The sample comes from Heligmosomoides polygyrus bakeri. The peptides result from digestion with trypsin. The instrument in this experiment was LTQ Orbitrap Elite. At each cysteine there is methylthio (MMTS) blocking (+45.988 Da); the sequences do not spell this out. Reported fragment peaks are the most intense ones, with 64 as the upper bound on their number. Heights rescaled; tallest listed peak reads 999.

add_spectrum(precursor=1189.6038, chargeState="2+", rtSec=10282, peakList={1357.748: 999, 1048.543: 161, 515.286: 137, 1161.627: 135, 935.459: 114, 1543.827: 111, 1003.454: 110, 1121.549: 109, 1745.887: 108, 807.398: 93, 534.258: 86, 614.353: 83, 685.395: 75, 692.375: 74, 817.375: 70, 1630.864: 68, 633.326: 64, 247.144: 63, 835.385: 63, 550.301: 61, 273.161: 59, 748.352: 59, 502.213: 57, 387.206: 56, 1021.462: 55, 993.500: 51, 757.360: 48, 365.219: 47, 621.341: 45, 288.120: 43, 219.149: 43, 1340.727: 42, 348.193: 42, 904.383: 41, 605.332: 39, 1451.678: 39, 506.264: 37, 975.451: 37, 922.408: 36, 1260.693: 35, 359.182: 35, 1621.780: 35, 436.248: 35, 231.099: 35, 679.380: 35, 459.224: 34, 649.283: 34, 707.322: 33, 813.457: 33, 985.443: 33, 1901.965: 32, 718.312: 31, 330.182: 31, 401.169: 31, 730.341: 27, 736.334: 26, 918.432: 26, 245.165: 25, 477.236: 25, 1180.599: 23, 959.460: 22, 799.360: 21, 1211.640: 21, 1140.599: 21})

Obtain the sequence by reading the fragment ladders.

Precursor m/z 1189.6038 at 2+ works out to 2377.193 Da neutral mass.

Series: y; read from: C-terminus; start: water plus a proton (19.018):
y? 365.219: +346.201 = residues left unassigned
y? 550.301: +185.082 = maybe A + N, or G + Q; order not shown
y? 621.341: +71.040 = A
y? 692.375: +71.034 = A
y? 807.398: +115.023 = D
y? 935.459: +128.061 = Q
y? 1048.543: +113.084 = L/I
y? 1161.627: +113.084 = L/I
y? 1260.693: +99.066 = V
y? 1357.748: +97.055 = P
y? 1543.827: +186.079 = W
y? 1630.864: +87.037 = S
y? 1745.887: +115.023 = D
y? 1901.965: +156.078 = maybe G + V; order not shown
MH+ exceeds the last y ion by 476.24, corresponding to residues left unassigned

Reading from the N-terminal end, the b series starts at a proton (1.007):
b2 247.144: +246.137 = maybe F + V; order not shown
b3 348.193: +101.049 = T
b4 477.236: +129.043 = E
b5 534.258: +57.022 = G
b6 633.326: +99.068 = V
b7 748.352: +115.026 = D
b8 835.385: +87.033 = S
b9 1021.462: +186.077 = W

From these steps alone: <gap 246.137>TEGVDSWPVLLQDAA<gap 185.082><gap 346.201>. L stands for leucine or isoleucine, which have the same mass.

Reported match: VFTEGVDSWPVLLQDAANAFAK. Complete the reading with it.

- VF: calculated 246.137, observed 246.137
- NA: calculated 185.080, observed 185.082
- FAK: calculated 346.200, observed 346.201
Total: 2377.195 Da calculated, 2377.193 Da from the precursor.

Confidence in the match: 0.99
Peak identities: 219.149 -> a2; 231.099 -> int TE; 247.144 -> b2; 288.120 -> int TEG; 330.182 -> b3-H2O; 348.193 -> b3; 365.219 -> y3; 401.169 -> int EGVD; 459.224 -> b4-H2O; 477.236 -> b4; 506.264 -> a5; 534.258 -> b5; 550.301 -> y5; 605.332 -> a6; 621.341 -> y6; 633.326 -> b6; 679.380 -> y13++; 692.375 -> y7; 730.341 -> b7-H2O; 748.352 -> b7; 807.398 -> y8; 817.375 -> b8-H2O; 835.385 -> b8; 918.432 -> y9-NH3; 935.459 -> y9; 1003.454 -> b9-H2O; 1021.462 -> b9; 1048.543 -> y10; 1161.627 -> y11; 1180.599 -> parent-H2O++; 1260.693 -> y12; 1340.727 -> y13-NH3; 1357.748 -> y13; 1543.827 -> y14; 1630.864 -> y15; 1745.887 -> y16; 1901.965 -> y18